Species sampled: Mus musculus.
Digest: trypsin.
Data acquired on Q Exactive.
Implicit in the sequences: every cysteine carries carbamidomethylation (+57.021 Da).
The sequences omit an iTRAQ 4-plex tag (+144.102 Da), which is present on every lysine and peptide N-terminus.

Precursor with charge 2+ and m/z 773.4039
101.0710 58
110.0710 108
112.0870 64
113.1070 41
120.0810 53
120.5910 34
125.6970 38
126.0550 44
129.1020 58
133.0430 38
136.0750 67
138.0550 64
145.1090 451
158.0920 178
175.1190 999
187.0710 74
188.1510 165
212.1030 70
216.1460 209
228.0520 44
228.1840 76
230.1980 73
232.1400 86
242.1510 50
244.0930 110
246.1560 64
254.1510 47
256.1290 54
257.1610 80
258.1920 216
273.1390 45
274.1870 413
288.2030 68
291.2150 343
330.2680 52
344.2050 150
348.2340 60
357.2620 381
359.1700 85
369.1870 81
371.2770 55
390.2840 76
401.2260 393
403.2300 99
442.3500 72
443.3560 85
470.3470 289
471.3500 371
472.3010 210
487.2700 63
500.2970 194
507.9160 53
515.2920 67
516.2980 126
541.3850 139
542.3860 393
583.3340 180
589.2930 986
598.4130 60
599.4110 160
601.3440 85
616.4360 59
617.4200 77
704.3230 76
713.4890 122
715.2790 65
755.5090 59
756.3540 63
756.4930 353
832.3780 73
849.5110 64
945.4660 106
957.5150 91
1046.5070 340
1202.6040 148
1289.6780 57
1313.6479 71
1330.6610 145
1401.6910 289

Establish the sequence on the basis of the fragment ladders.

Precursor neutral mass is 1544.793 Da (m/z 773.4039, charge state 2+).

Starting from water plus a proton (19.018), the y series reads from the C-terminus:
y1 175.1190: +156.1012 = R
y2 274.1870: +99.0680 = V
y3 403.2300: +129.0430 = E
y? 589.2930: +186.0630 = possibly W, or A + D, or E + G (order not shown)
y? 704.3230: +115.0300 = D
y? 832.3780: +128.0550 = Q
y? 945.4660: +113.0880 = L/I
y? 1046.5070: +101.0410 = T
y? 1202.6040: +156.0970 = possibly R, or G + V (order not shown)
y? 1330.6610: +128.0570 = Q
Delta (MH+ - last y): 215.14 = A with the terminal +144.10

b series from the N-terminal end, starting value H+ (1.007):
b1 216.1460: +215.1387 = A with the terminal +144.10
b2 344.2050: +128.0590 = Q
b3 401.2260: +57.0210 = G
b4 500.2970: +99.0710 = V
b5 601.3440: +101.0470 = T
b? 957.5150: +356.1710 = a gap, left open

Reading, N- to C-terminus: AQGVTLQD[gap 186.0630]EVR (unresolved stretches are given as masses). L stands for leucine or isoleucine, which have the same mass.

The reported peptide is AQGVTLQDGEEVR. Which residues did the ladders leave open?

- GE: calculated 186.064, observed 186.0630
Its calculated mass is 1544.792 Da, and the precursor gives 1544.793.

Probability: 0.99
Marked peaks: immonium Q 101.0710, immonium R-NH3 112.0870, tag ion 145.1090, y1-NH3 158.0920, y1 175.1190, int. GE 187.0710, a1 188.1510, b1 216.1460, int. LQ 242.1510, int. QD 244.0930, y2-NH3 257.1610, y2 274.1870, b2 344.2050, b3 401.2260, y3 403.2300, a4 472.3010, b4 500.2970, b5-H2O 583.3340, y5 589.2930, b5 601.3440, y6 704.3230, y7 832.3780, y8 945.4660, b8 957.5150, y9 1046.5070, y11 1202.6040, y12-NH3 1313.6479, y12 1330.6610